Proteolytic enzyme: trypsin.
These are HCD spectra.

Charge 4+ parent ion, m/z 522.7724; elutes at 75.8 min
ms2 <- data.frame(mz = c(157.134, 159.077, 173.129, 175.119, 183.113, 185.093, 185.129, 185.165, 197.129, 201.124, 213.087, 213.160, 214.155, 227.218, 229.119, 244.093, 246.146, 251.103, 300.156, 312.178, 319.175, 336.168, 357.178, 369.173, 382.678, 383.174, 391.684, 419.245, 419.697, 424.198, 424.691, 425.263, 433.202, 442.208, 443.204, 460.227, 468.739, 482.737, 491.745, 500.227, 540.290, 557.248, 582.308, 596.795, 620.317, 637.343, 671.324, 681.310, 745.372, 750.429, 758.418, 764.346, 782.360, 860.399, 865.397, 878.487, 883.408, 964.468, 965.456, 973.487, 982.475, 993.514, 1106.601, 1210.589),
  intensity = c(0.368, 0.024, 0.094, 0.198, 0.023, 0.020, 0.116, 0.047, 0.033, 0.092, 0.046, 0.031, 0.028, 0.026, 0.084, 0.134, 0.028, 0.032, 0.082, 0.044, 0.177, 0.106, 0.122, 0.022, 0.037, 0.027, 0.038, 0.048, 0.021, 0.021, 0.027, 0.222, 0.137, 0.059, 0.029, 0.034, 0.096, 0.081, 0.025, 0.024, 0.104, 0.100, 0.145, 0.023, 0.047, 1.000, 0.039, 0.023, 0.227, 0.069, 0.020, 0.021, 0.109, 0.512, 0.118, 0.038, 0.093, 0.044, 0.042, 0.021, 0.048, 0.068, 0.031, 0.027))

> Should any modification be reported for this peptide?
No modifications to list.

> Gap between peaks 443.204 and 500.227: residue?
They sit 57.023 apart, and that matches glycine (G) (residue mass 57.021).

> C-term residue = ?
That is arginine (R).

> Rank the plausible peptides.
#1 TGFHGGPQTVLDQIPDLHR | 99%

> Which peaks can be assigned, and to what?
159.077 [b2], 173.129 [int(TV-CO)], 175.119 [y1], 183.113 [int(TV-H2O)], 185.093 [int(PD-CO)], 185.165 [int(VL-CO)], 201.124 [int(TV)], 213.087 [int(PD)], 213.160 [int(VL)], 229.119 [int(LD)], 244.093 [int(DQ)], 312.178 [y2], 319.175 [y5²⁺], 357.178 [int(LDQ)], 382.678 [b8-H2O²⁺], 383.174 [b8-NH3²⁺], 391.684 [b8²⁺], 425.263 [y3], 433.202 [b9-H2O²⁺], 442.208 [b9²⁺], 443.204 [b4], 482.737 [b10-H2O²⁺], 491.745 [b10²⁺], 500.227 [b5], 540.290 [y4], 557.248 [b6], 596.795 [b12-H2O²⁺], 620.317 [y5-NH3], 637.343 [y5], 750.429 [y6], 764.346 [b8-H2O], 782.360 [b8], 865.397 [b9-H2O], 878.487 [y7], 883.408 [b9], 964.468 [b10-H2O], 965.456 [b10-NH3], 982.475 [b10], 993.514 [y8], 1106.601 [y9], 1210.589 [b12]

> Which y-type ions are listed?
y1, y2, y3, y4, y5, y6, y7, y8 and y9.

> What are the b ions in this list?
b2, b4, b5, b6, b8, b9, b10 and b12.

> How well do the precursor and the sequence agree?
Using the theoretical m/z of 522.7710, one obtains an error of +2.7 ppm.

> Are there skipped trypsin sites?
None.